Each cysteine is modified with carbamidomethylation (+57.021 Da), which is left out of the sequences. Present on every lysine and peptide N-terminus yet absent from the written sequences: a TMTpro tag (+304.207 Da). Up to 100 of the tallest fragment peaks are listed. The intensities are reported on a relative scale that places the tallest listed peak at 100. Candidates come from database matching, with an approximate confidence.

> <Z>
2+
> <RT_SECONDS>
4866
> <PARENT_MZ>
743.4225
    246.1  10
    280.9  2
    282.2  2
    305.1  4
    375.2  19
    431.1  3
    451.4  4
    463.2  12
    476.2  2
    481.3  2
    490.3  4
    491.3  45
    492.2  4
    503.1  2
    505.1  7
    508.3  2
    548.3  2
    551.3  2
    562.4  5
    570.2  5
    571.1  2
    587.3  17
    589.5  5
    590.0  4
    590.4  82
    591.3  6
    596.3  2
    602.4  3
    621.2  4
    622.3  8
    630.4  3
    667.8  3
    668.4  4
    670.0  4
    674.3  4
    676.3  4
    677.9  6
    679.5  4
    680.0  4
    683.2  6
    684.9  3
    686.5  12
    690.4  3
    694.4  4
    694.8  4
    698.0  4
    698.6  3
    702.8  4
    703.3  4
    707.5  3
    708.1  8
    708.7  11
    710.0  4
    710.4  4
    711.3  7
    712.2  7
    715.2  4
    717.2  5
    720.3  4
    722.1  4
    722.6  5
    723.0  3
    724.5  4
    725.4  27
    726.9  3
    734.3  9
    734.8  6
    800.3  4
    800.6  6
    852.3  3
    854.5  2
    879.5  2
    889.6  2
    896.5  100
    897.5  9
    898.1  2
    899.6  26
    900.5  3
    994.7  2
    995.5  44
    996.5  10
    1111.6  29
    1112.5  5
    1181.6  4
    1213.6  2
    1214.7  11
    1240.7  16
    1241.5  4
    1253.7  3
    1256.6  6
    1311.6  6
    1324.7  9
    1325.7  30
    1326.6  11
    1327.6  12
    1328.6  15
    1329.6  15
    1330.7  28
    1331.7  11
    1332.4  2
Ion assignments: 896.5 is y8 | 590.4 is b2 | 491.3 is b1 | 995.5 is y9 | 1111.6 is b7 | 899.6 is b5 | 375.2 is y3 | 587.3 is y5 | 1240.7 is b8 | 463.2 is a1 | 686.5 is y6 | 246.1 is y2 | 734.3 is parent-H2O++ | 897.5 is y8 isotope | 800.6 is b4 | 591.3 is b2 isotope | 562.4 is a2 | 1112.5 is b7 isotope | 492.2 is b1 isotope | 668.4 is y6-H2O | 490.3 is y4 | 1241.5 is b8 isotope | 900.5 is b5 isotope | 879.5 is y8-NH3
Suggested sequence: WVPIVPDEAR
Match probability: 99%
Modifications: only the fixed ones
Precursor mass error: -0.5 ppm
Share of listed intensity explained: 52%

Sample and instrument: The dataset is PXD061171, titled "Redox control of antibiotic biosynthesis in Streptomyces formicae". Origin (species): Streptomyces formicae. Recorded for this sample: material: whole-cell biomass; medium: SFM agar; time: 5 days growth. Proteolysis: trypsin. Fragmentation: CID; instrument: Orbitrap Eclipse. Expect fragment mass errors of up to 0.5 m/z.